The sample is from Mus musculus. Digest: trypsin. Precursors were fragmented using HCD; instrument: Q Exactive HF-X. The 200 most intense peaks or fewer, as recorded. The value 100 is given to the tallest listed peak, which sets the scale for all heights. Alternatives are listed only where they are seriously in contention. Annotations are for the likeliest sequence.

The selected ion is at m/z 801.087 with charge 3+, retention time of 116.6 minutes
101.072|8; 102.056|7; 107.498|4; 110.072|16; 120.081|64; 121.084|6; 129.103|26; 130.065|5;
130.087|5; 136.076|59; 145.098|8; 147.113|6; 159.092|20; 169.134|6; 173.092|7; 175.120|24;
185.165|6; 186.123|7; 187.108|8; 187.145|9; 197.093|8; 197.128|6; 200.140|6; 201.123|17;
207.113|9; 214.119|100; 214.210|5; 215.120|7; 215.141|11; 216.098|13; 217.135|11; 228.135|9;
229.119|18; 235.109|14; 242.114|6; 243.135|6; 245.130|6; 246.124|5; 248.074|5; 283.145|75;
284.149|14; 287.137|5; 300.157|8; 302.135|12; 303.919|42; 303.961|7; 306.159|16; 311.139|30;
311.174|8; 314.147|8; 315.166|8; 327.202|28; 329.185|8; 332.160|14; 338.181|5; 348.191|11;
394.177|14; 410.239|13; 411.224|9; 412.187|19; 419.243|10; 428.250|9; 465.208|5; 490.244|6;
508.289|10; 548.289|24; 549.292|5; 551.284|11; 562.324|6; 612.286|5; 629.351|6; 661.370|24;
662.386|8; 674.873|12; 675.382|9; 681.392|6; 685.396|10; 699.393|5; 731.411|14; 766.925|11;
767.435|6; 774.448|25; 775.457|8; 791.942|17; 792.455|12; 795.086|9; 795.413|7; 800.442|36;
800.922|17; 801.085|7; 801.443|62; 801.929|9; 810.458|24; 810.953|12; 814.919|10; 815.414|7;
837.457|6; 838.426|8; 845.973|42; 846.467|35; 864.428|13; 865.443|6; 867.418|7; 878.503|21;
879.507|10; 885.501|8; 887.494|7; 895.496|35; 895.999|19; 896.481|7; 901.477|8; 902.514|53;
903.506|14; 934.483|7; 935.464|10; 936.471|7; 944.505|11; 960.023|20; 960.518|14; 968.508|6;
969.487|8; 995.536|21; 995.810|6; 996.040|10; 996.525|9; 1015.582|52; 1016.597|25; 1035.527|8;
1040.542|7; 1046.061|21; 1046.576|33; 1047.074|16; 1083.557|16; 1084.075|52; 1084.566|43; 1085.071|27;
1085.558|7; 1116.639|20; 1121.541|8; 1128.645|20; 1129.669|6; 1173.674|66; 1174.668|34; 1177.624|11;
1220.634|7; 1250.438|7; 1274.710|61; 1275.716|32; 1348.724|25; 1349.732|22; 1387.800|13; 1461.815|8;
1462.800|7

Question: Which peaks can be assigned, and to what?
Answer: 102.056 imm(E), 110.072 imm(H), 120.081 imm(F), 121.084 imm(F) iso1, 136.076 imm(Y), 145.098 internal-TA-CO, 173.092 internal-TA, 175.120 y1, 200.140 internal-LN-CO, 201.123 internal-SL, 228.135 internal-LN, 229.119 internal-EV, 283.145 a2, 284.149 a2 iso1, 300.157 internal-AEV, 302.135 internal-TAE, 311.139 b2, 315.166 internal-SLN, 338.181 y2, 394.177 b3-H2O, 412.187 b3, 465.208 b4-H2O, 508.289 y8²⁺, 661.370 y5-NH3, 674.873 y11²⁺, 731.411 y12²⁺, 766.925 y13²⁺, 774.448 y6-NH3, 775.457 y6-NH3 iso1, 795.086 p-H2O³⁺, 795.413 p-H2O³⁺ iso1, 801.085 p³⁺, 810.458 y14²⁺, 810.953 y14²⁺ iso1, 837.457 y15-NH3²⁺, 845.973 y15²⁺, 846.467 y15²⁺ iso1, 878.503 y7, 879.507 y7 iso1, 895.496 y16²⁺, 895.999 y16²⁺ iso1, 960.023 y17²⁺, 960.518 y17²⁺ iso1, 995.536 y18²⁺, 996.040 y18²⁺ iso1, 1015.582 y8, 1035.527 b10-H2O, 1046.061 y19²⁺, 1128.645 y9, 1274.710 y10-NH3, 1275.716 y10-NH3 iso1, 1348.724 y11, 1349.732 y11 iso1, 1461.815 y12

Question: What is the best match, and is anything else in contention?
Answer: FYTAEVASAIGYLHSLNIIYR
Match probability: 99%
Probably co-isolated: VNLTGTIQLLEIMR, 2+, precursor 800.96. Ions: 214.119 b2, 306.159 y2, 327.202 b3, 419.243 y3, 428.250 b4, 548.289 y4, 902.514 y7, 1116.639 y9, 1387.800 y12